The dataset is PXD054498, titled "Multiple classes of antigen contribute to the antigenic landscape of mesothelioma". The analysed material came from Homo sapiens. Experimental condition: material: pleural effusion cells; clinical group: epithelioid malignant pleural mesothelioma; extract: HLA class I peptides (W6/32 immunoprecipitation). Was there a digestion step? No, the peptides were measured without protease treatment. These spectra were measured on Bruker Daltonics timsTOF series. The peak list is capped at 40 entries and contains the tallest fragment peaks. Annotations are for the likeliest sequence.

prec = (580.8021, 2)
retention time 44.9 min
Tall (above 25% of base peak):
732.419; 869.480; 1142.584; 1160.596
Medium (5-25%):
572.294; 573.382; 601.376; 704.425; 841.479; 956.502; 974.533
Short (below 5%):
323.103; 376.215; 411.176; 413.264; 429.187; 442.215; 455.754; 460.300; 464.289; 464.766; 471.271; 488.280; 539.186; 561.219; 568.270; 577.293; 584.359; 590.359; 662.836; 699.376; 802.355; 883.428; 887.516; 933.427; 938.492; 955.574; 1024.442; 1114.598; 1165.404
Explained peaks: 411.176 y_3-H2O+; 429.187 y_3+; 460.300 a_4+; 471.271 b_4-NH3+; 488.280 b_4+; 572.294 p-NH3++; 573.382 a_5+; 584.359 b_5-NH3+; 601.376 b_5+; 704.425 a_6+; 732.419 b_6+; 802.355 y_6-H2O+; 841.479 a_7+; 869.480 b_7+; 938.492 b_8-H2O+; 956.502 b_8+; 1160.596 p+
Candidates:
1. RLAFLMHSW (99%)
Modifications: none
Molecular formula: C55H81N15O11S
Calculated mass: 1159.5961 Da
Error: -5.5 ppm
Bond coverage: 5 of 8
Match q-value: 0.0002
Measured neutral mass: 1159.590 Da
Residues the ladder does not order: R1-F4